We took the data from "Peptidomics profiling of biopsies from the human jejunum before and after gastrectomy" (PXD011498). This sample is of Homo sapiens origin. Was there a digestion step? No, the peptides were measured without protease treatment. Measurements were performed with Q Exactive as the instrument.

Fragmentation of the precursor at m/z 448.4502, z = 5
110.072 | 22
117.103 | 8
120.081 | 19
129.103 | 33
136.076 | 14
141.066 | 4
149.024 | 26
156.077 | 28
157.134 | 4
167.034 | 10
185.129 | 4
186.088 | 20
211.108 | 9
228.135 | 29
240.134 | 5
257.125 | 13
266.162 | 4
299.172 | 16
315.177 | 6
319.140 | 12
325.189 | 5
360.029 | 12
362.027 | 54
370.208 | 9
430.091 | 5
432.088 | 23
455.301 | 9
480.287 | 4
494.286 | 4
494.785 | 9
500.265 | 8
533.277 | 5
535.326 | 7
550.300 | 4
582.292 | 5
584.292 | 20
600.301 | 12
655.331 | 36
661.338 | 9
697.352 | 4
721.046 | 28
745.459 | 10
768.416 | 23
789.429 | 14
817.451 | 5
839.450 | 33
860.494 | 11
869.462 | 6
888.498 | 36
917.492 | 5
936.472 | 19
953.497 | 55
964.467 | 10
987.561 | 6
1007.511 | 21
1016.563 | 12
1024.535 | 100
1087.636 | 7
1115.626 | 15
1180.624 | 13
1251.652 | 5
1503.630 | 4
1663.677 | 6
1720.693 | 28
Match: VQAAYQKVVAGVANALAHKYH (prob. 99%)
PTMs: none | Molecular formula: C102H160N30O27 | Theoretical neutral mass: 2237.2069 Da | Precursor mass error: +3.4 ppm | Intensity explained: 62% | Bonds covered: 18 of 20 | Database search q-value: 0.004 | Protein's organism: Homo sapiens | Residues whose order the peaks leave open: V1-Q2, H18-K19
Peak assignments:
* 1024.54 = y(9)
* 953.50 = y(8)
* 888.50 = b(8)
* 655.33 = y(5)
* 839.45 = y(7)
* 228.14 = b(2)
* 156.08 = y(1)
* 768.42 = y(6)
* 110.07 = immonium H
* 1007.51 = y(9)-17
* 584.29 = y(4)
* 186.09 = internal AN
* 936.47 = y(8)-17
* 299.17 = b(3)
* 1115.63 = b(11)
* 136.08 = immonium Y
* 789.43 = b(7)
* 1180.62 = y(11)
* 257.13 = internal ANA
* 319.14 = y(2)
* 860.49 = a(8)
* 455.30 = internal QKVV
* 370.21 = b(4)
* 211.11 = b(2)-17
* 661.34 = b(6)
* 500.27 = internal AHKY
* 987.56 = b(9)
* 533.28 = b(5)
* 1251.65 = y(12)
* 494.29 = b(9)^2
* 157.13 = internal AL-28
* 266.16 = internal HK
* 185.13 = internal AL